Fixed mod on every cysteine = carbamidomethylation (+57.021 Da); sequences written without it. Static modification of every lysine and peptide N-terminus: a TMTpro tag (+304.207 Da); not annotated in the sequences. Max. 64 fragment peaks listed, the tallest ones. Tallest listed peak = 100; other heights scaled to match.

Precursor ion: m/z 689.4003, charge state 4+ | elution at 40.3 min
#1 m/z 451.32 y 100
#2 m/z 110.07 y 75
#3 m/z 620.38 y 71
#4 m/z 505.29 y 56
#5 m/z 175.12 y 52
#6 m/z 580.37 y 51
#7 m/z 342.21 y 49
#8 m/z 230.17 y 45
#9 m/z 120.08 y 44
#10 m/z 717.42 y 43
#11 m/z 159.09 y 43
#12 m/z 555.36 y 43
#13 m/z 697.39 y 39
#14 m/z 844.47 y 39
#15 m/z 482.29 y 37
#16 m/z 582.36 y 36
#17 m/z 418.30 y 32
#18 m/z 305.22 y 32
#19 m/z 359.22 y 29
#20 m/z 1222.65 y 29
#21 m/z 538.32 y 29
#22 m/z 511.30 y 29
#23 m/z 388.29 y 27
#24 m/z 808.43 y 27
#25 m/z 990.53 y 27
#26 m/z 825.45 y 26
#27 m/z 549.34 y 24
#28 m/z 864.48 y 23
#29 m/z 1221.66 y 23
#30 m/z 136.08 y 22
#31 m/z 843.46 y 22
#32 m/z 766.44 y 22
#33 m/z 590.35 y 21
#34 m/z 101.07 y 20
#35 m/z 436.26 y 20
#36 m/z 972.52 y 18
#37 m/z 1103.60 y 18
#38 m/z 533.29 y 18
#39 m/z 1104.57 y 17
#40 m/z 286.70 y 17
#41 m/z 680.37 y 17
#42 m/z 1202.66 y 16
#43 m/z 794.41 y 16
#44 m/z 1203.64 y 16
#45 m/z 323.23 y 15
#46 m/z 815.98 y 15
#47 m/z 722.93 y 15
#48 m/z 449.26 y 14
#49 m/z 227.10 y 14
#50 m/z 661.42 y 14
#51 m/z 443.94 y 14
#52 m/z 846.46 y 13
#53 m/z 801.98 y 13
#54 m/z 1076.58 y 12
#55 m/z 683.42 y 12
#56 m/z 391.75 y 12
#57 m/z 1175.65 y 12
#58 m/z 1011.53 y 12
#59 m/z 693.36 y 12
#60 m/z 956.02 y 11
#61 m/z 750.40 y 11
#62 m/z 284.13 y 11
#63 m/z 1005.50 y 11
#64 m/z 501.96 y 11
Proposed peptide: LHQVDKDSVLWQDMK (prob. 90%)
Modified residues: only the fixed ones
Molecular formula: C105[13C]21H203N25[15N]6O34S
Precursor error: +13.2 ppm
Explained intensity: 42%
Source protein: Ubiquitin-conjugating enzyme E2Q-like protein 1 (Ube2ql1, A0PJN4)
Residues: 31-45
Protein's organism: Mus musculus
Measured neutral mass: 2753.572 Da
Residues the ladder does not order: none
Fragment assignments: 451.32 = y1 | 110.07 = Imm-H | 342.21 = b3^2 | 159.09 = Imm-W | 555.36 = b2 | 697.39 = y3 | 482.29 = b7^3 | 582.36 = y2 | 418.30 = b1 | 305.22 = intact tag | 511.30 = b8^3 | 808.43 = y4-17 | 825.45 = y4 | 766.44 = b8^2 | 101.07 = Imm-Q | 815.98 = b9^2 | 722.93 = b7^2 | 449.26 = b5^2 | 443.94 = b6^3 | 683.42 = b3 | 391.75 = b4^2 | 1011.53 = y5 | 750.40 = internal DKDS

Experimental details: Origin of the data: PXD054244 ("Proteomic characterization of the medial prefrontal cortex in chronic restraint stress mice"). Organism: Mus musculus. Sample conditions: material: medial prefrontal cortex. The digest was prepared with trypsin. The spectra were recorded on Orbitrap Fusion Lumos.